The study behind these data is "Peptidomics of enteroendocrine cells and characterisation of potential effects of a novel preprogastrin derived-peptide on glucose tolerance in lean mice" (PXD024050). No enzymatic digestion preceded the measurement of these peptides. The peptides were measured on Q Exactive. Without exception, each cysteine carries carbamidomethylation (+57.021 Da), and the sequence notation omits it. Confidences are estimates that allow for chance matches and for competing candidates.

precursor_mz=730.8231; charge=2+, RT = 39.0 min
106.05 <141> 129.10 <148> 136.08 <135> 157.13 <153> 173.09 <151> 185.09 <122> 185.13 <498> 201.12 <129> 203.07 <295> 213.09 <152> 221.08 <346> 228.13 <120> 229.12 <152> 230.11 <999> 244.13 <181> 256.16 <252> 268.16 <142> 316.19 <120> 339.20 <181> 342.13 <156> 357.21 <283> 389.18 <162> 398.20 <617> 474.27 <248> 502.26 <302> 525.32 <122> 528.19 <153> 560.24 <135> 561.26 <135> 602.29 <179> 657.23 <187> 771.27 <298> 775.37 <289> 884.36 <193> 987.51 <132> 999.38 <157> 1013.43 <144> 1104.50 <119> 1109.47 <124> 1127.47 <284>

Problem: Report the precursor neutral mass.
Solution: Subtract 1.00728 from the m/z and multiply the result by 2: 1459.632 Da.

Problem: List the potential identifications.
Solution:
- IAATPDEGEENLDS - 99%

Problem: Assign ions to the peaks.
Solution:
106.05  y1+
157.13  a2+
185.13  b2+
203.07  y2-H2O+
221.08  y2+
244.13  internal AAT
256.16  b3+
339.20  b4-H2O+
342.13  internal PDE
357.21  b4+
528.19  internal PDEGE
657.23  internal PDEGEE
1013.43  b10+
1109.47  b11-H2O+
1127.47  b11+